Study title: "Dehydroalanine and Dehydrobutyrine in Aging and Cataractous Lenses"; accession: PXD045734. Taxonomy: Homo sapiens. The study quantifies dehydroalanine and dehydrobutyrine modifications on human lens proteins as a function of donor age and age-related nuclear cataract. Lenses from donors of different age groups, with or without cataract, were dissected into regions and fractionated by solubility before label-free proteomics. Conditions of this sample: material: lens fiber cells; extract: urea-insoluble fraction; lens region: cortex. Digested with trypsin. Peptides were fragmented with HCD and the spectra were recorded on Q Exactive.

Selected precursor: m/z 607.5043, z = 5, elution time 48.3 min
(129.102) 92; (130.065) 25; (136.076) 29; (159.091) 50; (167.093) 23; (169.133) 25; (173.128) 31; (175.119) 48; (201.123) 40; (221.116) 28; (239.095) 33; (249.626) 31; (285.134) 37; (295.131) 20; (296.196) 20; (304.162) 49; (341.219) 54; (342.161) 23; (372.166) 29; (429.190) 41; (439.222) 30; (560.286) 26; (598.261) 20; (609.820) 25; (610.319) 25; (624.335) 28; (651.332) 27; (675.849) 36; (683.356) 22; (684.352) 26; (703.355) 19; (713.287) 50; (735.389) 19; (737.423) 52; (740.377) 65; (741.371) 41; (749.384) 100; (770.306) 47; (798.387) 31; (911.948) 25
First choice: HFSPEDLTVK[Carbamidomethyl]VQDDFVEIHGKHNER (confidence 50%); alternatively HFSPED[Carbamidomethyl]LTVKVQDDFVEIHGKHNER (confidence 10%); alternatively [Carbamidomethyl]-HFSPEDLTVKVQDDFVEIHGKHNER (confidence 5%); alternatively something else (confidence 35%)
The doubt is over which residue is modified.
Explained peaks, taking the likeliest candidate: 175.119 [y(1) +R]; 304.162 [y(2) +E]; 683.356 [y(5) +KHN]; 740.377 [y(6) +G]; 439.222 [y(7)(2+) +H]; 560.286 [y(9)(2+) +EI]; 609.820 [y(10)(2+) +V]; 798.387 [y(13)(2+) +DDF]; 911.948 [y(15)(2+) +VQ]; 285.134 [b(2) +HF]; 372.166 [b(3) +S]; 598.261 [b(5) +PE]; 713.287 [b(6) +D]; 610.319 [y(10)(2+) isotope]